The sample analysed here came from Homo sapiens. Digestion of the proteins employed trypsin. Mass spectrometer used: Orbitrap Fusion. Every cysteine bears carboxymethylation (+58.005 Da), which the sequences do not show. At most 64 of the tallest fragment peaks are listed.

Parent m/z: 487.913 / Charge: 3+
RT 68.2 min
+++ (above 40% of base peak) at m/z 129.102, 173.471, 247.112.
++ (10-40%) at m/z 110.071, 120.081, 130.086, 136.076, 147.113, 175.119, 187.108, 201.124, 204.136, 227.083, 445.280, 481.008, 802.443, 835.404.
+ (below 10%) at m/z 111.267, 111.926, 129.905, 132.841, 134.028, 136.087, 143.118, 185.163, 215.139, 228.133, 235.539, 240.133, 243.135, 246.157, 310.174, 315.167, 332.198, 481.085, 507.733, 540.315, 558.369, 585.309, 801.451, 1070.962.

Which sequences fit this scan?
CLEEKNEILQGK
Conf.: 0.99

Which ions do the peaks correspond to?
y1-H2O = 129.102, y1-NH3 = 130.086, a1 = 134.028, y1 = 147.113, y2-NH3 = 187.108, y2 = 204.136, a2 = 247.112, y3-NH3 = 315.167, y3 = 332.198, y4 = 445.280, y5 = 558.369, y10-H2O++ = 585.309, y7 = 801.451

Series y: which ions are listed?
y1, y2, y3, y4, y5 and y7.

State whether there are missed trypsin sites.
Yes: after K5 (1 in all).